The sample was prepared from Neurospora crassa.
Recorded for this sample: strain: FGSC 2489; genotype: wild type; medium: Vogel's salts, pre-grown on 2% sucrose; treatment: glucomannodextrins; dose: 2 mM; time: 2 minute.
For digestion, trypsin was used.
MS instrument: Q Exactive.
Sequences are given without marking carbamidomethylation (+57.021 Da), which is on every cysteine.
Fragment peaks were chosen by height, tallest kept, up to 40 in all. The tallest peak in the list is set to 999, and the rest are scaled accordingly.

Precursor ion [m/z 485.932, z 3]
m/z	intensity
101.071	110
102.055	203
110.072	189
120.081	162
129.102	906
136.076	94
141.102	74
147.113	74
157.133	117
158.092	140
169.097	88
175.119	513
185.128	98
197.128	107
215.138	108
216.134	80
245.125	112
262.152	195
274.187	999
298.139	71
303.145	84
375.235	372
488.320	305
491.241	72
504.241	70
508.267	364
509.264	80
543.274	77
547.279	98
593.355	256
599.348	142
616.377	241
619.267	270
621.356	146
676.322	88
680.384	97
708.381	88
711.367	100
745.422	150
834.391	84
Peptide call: LKDGEPAEQILSR (firm, 98%)
Modified residues: none; Calculated mass: 1454.7729 Da; Share of listed intensity explained: 36%; Bond coverage: 7 of 12; Protein: Leucine--tRNA ligase, cytoplasmic (leu-6, P10857); Location: 1041-1053; Precursor neutral mass: 1454.774 Da; Order not fixed by the main ion series: L1-E5, P6-A7
Annotation: y1 at 175.119, y3 at 375.235, y4 at 488.320, y5 at 616.377, E immonium at 102.055, y2 at 262.152, y6 at 745.422, y5-NH3 at 599.348, y1-NH3 at 158.092, y2-NH3 at 245.125, Q immonium at 101.071, b7 at 711.367, b5 at 543.274, EPA internal at 298.139